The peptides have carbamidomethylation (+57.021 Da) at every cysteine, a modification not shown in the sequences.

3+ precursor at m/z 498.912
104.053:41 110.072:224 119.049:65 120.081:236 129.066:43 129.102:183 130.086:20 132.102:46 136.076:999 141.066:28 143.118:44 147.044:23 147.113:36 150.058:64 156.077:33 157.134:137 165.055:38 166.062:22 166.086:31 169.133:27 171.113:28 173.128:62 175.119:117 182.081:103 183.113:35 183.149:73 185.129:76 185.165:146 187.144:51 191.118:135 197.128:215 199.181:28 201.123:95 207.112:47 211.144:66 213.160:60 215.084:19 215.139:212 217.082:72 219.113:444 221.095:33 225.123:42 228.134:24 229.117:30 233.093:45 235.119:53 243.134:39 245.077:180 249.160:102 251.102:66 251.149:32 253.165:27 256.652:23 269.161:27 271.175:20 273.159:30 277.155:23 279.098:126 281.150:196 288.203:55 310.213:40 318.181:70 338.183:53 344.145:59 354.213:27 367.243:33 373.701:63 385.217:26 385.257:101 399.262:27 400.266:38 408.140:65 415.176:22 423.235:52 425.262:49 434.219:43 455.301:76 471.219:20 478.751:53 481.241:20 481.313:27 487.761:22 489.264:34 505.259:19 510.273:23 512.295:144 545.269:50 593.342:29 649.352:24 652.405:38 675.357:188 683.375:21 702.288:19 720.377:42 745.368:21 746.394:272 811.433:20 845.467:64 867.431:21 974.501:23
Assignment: ELYDEVAYSHIR, 0.99
Modified residues: none; Monoisotopic mass: 1493.7151 Da; Bond coverage: 10 of 11; Source protein: NACHT domain-containing protein (NEMVEDRAFT_v1g219373, A7SY65); Location: 540-551; Species: Nematostella vectensis; Order not fixed by the main ion series: E1-L2
Ions assigned:
110.072,H immonium
136.076,Y immonium
175.119,y1+
215.139,a2+
225.123,b2-H2O+
243.134,b2+
256.652,y4++
271.175,y2-NH3+
288.203,y2+
338.183,y5++
344.145,int DEV
373.701,y6++
408.140,int YDE
423.235,y7++
425.262,y3+
478.751,y8-H2O++
487.761,y8++
512.295,y4+
545.269,y9++
675.357,y5+
746.394,y6+
845.467,y7+
974.501,y8+

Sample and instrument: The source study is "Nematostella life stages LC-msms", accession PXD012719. Material from Nematostella vectensis was analysed. Enzyme: trypsin. These are HCD spectra acquired on Q Exactive.